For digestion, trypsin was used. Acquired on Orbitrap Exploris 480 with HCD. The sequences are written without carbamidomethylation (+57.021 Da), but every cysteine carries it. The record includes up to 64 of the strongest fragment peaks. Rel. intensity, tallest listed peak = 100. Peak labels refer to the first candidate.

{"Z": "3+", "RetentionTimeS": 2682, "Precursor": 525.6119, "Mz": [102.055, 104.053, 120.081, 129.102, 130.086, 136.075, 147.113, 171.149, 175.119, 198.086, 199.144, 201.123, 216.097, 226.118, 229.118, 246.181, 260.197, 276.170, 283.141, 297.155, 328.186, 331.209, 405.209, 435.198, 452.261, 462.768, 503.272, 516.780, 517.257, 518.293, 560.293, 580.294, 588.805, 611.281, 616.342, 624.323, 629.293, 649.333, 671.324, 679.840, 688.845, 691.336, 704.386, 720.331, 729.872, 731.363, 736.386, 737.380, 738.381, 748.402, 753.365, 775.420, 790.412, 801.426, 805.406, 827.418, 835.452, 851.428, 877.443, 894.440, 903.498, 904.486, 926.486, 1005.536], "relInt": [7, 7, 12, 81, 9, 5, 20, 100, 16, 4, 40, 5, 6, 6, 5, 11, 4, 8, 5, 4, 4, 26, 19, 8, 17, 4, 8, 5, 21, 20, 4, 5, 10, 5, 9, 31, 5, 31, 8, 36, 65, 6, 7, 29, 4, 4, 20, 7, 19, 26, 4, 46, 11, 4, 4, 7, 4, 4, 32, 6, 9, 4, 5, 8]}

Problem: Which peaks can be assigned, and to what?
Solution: y1 +R (175.119), y3 +TE (405.209), y4 +I (518.293), y5 +M (649.333), y6 +V (748.402), y7 +E (877.443), y8 +K (1005.536), y8^2+ (503.272), y9^2+ +N (560.293), y10^2+ +G (588.805), y11^2+ +A (624.323), y12^2+ +E (688.845), y13^2+ +V (738.381), b2 +VV (199.144), b3 +E (328.186), b8 (827.418), b9 +V (926.486), y10-17^2+ (580.294), y12-18^2+ (679.840), y13-17^2+ (729.872), a2 (171.149), internal-VE-28 (201.123), internal-VE (229.118), immonium E (102.055), immonium M (104.053)

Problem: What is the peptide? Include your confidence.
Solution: VVEAGNKEVMITER
Confidence in the match: almost certain, 99%
Other contenders: none
Probably mixed in: RYDLGDVGR [z=2] - y3 (331.209), b3 (435.198), y6 (616.342), b6 (720.331), y7 (731.363)